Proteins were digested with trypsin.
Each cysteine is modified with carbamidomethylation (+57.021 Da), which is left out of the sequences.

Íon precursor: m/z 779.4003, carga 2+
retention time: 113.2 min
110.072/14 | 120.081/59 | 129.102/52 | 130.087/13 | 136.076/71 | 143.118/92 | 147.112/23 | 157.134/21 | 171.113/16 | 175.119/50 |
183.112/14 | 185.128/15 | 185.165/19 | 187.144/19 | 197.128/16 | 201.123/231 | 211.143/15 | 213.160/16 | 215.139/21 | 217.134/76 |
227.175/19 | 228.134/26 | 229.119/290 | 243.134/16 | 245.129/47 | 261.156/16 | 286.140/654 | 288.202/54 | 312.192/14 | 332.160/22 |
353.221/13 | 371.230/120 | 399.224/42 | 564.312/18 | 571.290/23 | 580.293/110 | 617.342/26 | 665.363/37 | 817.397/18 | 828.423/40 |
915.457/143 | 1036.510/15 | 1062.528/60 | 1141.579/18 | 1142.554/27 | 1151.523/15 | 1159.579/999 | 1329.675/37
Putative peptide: DIGIPFSYTFELR
ID confidence: 99%
Precursor error: -0.9 ppm
Bonds covered: 10 of 12
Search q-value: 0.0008
Organism: Homo sapiens
Matched peaks: immonium F = 120.08; immonium Y = 136.08; int(IG-CO) = 143.12; int(IG) = 171.11; y1 = 175.12; a2 = 201.12; int(IP) = 211.14; int(EL-CO) = 215.14; int(PF-CO) = 217.13; b2 = 229.12; int(EL) = 243.13; int(PF) = 245.13; b3 = 286.14; y2 = 288.20; int(PFS) = 332.16; a4 = 371.23; b4 = 399.22; y4 = 564.31; y9-H2O 2+ = 571.29; y9 2+ = 580.29; y5 = 665.36; y6 = 828.42; y7 = 915.46; y8 = 1062.53; y9-NH3 = 1142.55; y9 = 1159.58; y11 = 1329.68